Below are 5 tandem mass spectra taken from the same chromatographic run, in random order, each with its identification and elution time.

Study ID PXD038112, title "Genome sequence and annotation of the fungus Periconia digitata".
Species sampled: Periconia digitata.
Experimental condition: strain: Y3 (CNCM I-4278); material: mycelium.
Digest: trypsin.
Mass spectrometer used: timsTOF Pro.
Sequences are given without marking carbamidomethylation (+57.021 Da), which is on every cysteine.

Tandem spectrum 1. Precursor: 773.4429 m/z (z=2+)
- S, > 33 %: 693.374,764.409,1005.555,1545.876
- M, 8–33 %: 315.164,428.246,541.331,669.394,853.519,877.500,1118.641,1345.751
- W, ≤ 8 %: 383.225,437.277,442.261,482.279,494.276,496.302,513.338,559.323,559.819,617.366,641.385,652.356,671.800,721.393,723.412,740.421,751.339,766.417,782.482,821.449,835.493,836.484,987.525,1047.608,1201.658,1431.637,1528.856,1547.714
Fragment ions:
  482.279 y4
  693.374 y7
  764.409 y8
  877.500 y9
  1005.555 y10
  1118.641 y11
  559.819 y11^2
  1345.751 y13
  315.164 b3
  428.246 b4
  541.331 b5
  669.394 b6
  782.482 b7
  853.519 b8
  1201.658 b12
  652.356 b6-NH3
  835.493 b8-H2O
  836.484 b8-NH3
  513.338 a5
  1545.876 parent
Candidate: SLNLLQLAPGGHLGR
Est. probability: 99%
Eluted at 32.5 min

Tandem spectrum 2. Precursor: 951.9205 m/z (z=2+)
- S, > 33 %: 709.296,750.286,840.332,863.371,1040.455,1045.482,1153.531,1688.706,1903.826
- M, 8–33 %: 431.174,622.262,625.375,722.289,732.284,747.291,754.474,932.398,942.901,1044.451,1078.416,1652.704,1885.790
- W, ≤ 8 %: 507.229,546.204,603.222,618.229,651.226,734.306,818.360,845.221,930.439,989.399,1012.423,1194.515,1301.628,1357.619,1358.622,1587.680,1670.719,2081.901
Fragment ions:
  507.229 y5
  622.262 y6
  709.296 y7
  840.332 y8
  1040.455 y10
  1153.531 y11
  1357.619 y13
  1587.680 y15
  1688.706 y16
  431.174 b4
  546.204 b5
  603.222 b6
  750.286 b7
  863.371 b8
  1194.515 b11
  1670.719 y16-H2O
  732.284 b7-H2O
  932.398 b9-H2O
  1045.482 b10-H2O
  722.289 a7
  942.901 parent-H2O^2
  1358.622 y13 iso1
Candidate: DVTDDGFLSLMSDDGSTK
Est. probability: 99%
Eluted at 38.6 min

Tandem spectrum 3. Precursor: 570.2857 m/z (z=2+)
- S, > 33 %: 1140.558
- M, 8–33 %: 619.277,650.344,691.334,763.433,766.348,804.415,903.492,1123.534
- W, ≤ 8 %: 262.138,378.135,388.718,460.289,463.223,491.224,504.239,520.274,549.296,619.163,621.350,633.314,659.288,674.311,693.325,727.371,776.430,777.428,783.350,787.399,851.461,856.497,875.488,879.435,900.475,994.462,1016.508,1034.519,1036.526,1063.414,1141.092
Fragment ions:
  783.350 y7
  520.274 b4
  691.334 b6
  804.415 b7
  903.492 b8
  1034.519 b9
  766.348 y7-NH3
  879.435 y8-NH3
  994.462 y9-NH3
  674.311 b6-NH3
  787.399 b7-NH3
  1016.508 b9-H2O
  875.488 a8
Candidate: KDLYGNIVMS
Est. probability: 99%
Eluted at 26.7 min

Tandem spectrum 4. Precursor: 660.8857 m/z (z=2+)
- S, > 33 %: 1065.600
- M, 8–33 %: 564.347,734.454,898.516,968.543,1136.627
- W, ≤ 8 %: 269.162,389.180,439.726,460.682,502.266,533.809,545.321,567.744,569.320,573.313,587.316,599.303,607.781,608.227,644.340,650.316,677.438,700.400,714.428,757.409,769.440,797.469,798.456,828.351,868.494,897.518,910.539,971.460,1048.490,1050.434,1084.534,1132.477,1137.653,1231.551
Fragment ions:
  269.162 y2
  564.347 y5
  677.438 y6
  734.454 y7
  897.518 y8
  968.543 y9
  1065.600 y10
  1136.627 y11
  587.316 b6
  644.340 b7
  389.180 internal-PAYG
  502.266 internal-PAYGI
Candidate: AIAPAYGIPVVLH
Est. probability: 99%
Eluted at 35.0 min

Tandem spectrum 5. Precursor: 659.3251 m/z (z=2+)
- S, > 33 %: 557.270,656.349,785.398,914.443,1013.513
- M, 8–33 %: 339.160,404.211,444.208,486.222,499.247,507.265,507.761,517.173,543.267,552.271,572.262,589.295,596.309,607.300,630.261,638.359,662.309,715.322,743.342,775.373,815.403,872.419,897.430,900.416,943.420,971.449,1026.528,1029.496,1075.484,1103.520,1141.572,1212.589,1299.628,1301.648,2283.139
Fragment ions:
  404.211 y4
  662.309 y6
  444.208 b5
  656.349 b7
  785.398 b8
  914.443 b9
  1013.513 b10
  1141.572 b11
  1212.589 b12
  971.449 y9-H2O
  638.359 b7-H2O
Candidate: LGSADLVEEVQAS
Est. probability: 98%
Eluted at 32.0 min